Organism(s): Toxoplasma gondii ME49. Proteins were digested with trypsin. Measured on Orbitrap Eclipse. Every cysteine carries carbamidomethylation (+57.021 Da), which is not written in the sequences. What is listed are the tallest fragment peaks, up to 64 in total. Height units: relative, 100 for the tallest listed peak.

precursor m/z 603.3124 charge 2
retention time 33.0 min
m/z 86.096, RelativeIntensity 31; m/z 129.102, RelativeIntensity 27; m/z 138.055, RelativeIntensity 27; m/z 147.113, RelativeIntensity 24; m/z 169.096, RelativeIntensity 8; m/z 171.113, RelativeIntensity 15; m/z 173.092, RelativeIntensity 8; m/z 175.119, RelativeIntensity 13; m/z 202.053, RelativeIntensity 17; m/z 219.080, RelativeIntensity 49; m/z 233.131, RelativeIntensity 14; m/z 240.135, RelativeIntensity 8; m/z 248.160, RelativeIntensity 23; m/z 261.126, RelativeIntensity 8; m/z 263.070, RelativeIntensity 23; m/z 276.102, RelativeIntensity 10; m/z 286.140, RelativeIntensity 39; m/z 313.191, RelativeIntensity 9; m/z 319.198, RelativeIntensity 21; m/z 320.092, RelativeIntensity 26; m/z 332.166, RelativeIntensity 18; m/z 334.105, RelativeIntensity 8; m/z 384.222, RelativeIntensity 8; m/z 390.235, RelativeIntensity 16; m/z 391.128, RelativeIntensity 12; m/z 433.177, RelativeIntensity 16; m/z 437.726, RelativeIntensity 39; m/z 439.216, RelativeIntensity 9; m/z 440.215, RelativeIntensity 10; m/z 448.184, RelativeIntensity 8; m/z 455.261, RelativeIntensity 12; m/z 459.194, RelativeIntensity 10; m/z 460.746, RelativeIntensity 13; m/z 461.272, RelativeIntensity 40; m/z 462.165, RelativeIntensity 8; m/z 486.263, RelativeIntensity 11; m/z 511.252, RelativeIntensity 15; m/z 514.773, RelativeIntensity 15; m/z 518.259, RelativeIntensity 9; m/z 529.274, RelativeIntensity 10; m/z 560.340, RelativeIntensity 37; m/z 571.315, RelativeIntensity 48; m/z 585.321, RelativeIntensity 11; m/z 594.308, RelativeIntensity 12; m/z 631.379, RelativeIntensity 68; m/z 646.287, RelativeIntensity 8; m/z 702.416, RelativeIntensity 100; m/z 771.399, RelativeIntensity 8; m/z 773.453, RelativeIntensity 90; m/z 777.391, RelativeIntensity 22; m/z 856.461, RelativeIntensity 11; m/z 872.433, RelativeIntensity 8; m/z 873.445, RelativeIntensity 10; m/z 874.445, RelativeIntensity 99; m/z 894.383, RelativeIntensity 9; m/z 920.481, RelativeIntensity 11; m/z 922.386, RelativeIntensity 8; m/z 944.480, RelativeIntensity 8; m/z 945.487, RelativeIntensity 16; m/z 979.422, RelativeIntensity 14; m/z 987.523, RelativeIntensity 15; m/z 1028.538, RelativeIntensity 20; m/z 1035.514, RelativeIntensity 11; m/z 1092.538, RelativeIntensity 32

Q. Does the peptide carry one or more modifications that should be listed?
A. Modified: yes (oxidation on M4).

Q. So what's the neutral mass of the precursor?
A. The neutral mass is 1204.610 Da, from (m/z − 1.00728) × 2.

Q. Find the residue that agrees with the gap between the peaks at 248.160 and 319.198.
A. A difference of 71.038 is observed; it matches alanine (A), residue mass 71.037.

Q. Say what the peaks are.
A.
702.416 y8
773.453 y9
631.379 y7
219.080 int M(+15.99)A
571.315 precursor-CH4SO(2+)
461.272 y5
286.140 b3
560.340 y6
1092.538 y12
86.096 imm. L/I
129.102 y1-H2O
320.092 int GDM(+15.99)
147.113 y1
263.070 int DM(+15.99)
248.160 y2
319.198 y3
1028.538 y12-CH4SO
433.177 b4
390.235 y4
511.252 b6-CH4SO
171.113 b2
460.746 y10(2+)
594.308 precursor-H2O(2+)
391.128 int GDM(+15.99)A
486.263 y11-CH4SO(2+)
1035.514 y11
920.481 y10
440.215 b5-CH4SO
518.259 y11(2+)
334.105 int DM(+15.99)A
173.092 int AT
646.287 b7

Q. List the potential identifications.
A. LGDM(+15.99)AAAVAAATK
Conf.: almost certain

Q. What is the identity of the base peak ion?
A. The peak at m/z 702.416 belongs to y8, i.e. the last 8 residues (AAVAAATK), charge 1+.